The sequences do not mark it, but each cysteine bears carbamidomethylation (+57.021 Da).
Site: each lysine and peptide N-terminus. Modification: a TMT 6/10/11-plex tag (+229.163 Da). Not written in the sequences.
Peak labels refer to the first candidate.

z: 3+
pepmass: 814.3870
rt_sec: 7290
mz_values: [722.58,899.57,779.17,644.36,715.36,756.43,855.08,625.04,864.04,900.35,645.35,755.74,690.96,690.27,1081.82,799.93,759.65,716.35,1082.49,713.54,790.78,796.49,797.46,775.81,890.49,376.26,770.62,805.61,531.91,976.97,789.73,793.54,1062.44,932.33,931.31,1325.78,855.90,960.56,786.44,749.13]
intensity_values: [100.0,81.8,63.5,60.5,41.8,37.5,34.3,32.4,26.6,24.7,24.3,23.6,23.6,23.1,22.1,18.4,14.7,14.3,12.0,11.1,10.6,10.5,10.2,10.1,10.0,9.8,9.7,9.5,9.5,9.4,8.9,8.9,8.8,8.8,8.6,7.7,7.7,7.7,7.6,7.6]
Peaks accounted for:
644.36 → y6
715.36 → y7
931.31 → y9
786.44 → b5
625.04 → b9²⁺
690.27 → b10²⁺
755.74 → b11²⁺
864.04 → b13²⁺
899.57 → b14²⁺
1081.82 → b18²⁺
376.26 → y3-NH3
932.33 → b6-NH3
855.08 → b13-H2O²⁺
890.49 → b14-H2O²⁺
531.91 → b7²⁺ or y10²⁺
1062.44 → y10 or b7
645.35 → y6+i
716.35 → y7+i
Match: NPTDEYLEGMMSEAPGPINF (90%)
Formula: C104[13C]4H162N23[15N]O36S2; Mass error: +10.7 ppm; Intensity explained: 51%; Backbone bonds with an ion: 7 of 19; Observed mass: 2440.139 Da

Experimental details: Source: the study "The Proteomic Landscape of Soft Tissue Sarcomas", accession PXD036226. Material from Homo sapiens was analysed. Sample details: material: formalin-fixed paraffin-embedded tumour tissue; clinical group: soft tissue sarcoma; mixed: 10 sarcoma patient samples plus pooled reference; fraction: high-pH fraction 04. The peptides come from proteins digested with trypsin. Peptides were fragmented with CID and the spectra were recorded on Orbitrap Fusion Lumos. MS2 resolution: low (0.5 m/z tolerance).